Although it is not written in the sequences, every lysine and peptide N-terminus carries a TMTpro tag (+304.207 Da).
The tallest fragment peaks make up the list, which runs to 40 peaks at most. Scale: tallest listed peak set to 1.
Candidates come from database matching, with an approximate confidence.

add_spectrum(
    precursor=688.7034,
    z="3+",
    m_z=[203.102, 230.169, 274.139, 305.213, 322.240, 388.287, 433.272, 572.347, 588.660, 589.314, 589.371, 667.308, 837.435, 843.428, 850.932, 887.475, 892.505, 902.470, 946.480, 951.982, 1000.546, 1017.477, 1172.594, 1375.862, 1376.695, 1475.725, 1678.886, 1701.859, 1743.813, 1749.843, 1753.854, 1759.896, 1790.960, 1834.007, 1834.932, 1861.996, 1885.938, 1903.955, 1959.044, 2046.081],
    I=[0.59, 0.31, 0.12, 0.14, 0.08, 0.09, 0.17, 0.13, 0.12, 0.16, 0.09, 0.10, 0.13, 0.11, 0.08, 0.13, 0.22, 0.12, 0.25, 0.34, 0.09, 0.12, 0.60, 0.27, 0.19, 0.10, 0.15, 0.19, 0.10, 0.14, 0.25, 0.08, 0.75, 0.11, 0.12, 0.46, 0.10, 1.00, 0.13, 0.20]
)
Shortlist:
1. QRPGQEGDKGEAPS [very strong]
Calculated mass: 2063.0893 Da | Source protein: Protoheme IX farnesyltransferase, mitochondrial (Cox10, Q8CFY5) | Position in protein: 430-443 | Species: Mus musculus | Order not shown by the fragments: P3-E6, G7-D8, K9-E11
Annotated peaks:
y2: 203.10
y3: 274.14
intact tag: 305.21
b1: 433.27
b2-NH3: 572.35
b2: 589.37
b11-NH3^2: 887.48
y6: 892.51
b6: 1000.55
b8: 1172.59
y12: 1475.73
b11: 1790.96
a12: 1834.01
b12: 1862.00
b13: 1959.04

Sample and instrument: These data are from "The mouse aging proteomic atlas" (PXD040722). The biological material was derived from Mus musculus. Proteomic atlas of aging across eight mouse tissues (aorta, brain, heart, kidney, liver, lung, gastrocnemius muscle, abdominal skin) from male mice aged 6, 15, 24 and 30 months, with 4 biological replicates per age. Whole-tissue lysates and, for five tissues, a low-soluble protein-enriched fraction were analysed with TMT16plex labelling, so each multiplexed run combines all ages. Conditions of this sample: strain: C57BL/6J; genotype: wild type; mixed in run: ages 6, 15, 24 and 30 months. Proteins were cut into peptides with trypsin. Instrument for these spectra: Orbitrap Fusion Lumos.